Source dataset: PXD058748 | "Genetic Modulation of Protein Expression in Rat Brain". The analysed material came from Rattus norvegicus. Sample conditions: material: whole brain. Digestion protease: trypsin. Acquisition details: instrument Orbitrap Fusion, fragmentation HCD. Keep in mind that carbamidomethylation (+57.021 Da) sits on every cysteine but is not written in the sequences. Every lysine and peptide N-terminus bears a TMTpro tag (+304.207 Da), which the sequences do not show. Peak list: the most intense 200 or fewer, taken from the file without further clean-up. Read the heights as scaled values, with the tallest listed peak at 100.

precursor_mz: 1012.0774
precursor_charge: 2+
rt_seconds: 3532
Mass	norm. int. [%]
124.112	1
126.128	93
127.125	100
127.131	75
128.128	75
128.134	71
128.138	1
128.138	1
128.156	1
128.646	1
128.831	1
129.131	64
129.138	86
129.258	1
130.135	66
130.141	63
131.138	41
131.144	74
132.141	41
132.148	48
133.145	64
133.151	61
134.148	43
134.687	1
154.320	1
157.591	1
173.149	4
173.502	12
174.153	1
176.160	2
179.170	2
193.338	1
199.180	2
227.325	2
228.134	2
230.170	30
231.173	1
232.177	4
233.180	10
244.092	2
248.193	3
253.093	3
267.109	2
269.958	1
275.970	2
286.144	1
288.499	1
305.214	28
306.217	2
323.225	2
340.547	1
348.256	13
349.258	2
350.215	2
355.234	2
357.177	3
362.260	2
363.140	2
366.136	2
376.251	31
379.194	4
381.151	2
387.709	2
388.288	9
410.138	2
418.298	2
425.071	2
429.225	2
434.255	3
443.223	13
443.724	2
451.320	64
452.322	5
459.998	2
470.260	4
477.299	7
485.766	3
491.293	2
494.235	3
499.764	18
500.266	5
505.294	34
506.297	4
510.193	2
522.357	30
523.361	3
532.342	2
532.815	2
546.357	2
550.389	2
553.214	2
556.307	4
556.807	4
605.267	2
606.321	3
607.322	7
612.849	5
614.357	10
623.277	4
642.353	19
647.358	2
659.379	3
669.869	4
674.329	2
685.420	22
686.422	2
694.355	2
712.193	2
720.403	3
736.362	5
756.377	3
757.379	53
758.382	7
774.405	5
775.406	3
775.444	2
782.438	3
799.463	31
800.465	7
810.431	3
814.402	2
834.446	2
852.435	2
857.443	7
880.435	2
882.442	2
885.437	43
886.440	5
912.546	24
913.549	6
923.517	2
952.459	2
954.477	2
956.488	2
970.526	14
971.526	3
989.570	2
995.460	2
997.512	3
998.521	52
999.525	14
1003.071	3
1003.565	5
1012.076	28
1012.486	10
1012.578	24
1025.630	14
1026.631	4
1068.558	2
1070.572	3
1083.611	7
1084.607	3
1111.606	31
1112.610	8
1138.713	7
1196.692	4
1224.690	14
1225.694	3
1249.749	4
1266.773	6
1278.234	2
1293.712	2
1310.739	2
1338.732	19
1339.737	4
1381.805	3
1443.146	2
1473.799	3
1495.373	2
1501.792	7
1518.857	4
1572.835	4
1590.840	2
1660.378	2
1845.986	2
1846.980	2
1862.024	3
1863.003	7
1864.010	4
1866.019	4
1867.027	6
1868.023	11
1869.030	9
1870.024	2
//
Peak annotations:
451.320 y1 +K
522.357 y2 +A
685.420 y3 +Y
799.463 y4 +N
912.546 y5 +L
1025.630 y6 +L
1138.713 y7 +L
1266.773 y8 +Q
1381.805 y9 +D
1518.857 y10 +H
376.251 b1 +A
505.294 b2 +E
642.353 b3 +H
757.379 b4 +D
885.437 b5 +Q
998.521 b6 +L
499.764 b6++
1111.606 b7 +L
556.307 b7++
1224.690 b8 +L
612.849 b8++
1338.732 b9 +N
669.869 b9++
1501.792 b10 +Y
1572.835 b11 +A
782.438 y4-NH3
1249.749 y8-NH3
348.256 a1
477.299 a2
614.357 a3
857.443 a5
970.526 a6
1083.611 a7
1196.692 a8
1310.739 a9
1473.799 a10
1003.071 precursor-H2O++
1003.565 precursor-NH3++
1012.076 precursor++
228.134 internal-LN
244.092 internal-DQ
253.093 internal-HD
267.109 internal-EH
355.234 internal-QLL
357.177 internal-DQL
381.151 internal-HDQ
470.260 internal-DQLL
494.235 internal-HDQL
510.193 internal-EHDQ
305.214 intact tag
126.128 tag reporter
127.125 tag reporter
127.131 tag reporter
128.128 tag reporter
128.134 tag reporter
128.138 tag reporter
128.138 tag reporter
129.131 tag reporter
129.138 tag reporter
130.135 tag reporter
130.141 tag reporter
131.138 tag reporter
131.144 tag reporter
132.141 tag reporter
132.148 tag reporter
133.145 tag reporter
133.151 tag reporter
134.148 tag reporter
306.217 intact tag 13C
349.258 a1 13C
452.322 y1 13C
500.266 b6++ 13C
506.297 b2 13C
523.361 y2 13C
556.807 b7++ 13C
686.422 y3 13C
758.382 b4 13C
800.465 y4 13C
886.440 b5 13C
913.549 y5 13C
971.526 a6 13C
999.525 b6 13C
1012.578 precursor++ 13C
1026.631 y6 13C
1084.607 a7 13C
1112.610 b7 13C
1225.694 b8 13C
1339.737 b9 13C
Hits:
1. AEHDQLLLNYAK (99%)
Formula: C79[13C]14H149N19[15N]4O26
Calculated monoisotopic mass: 2022.1395 Da
Precursor error: +0.4 ppm
Intensity explained: 86%
Cleavages seen: 11 of 11
Residues the ladder does not order: none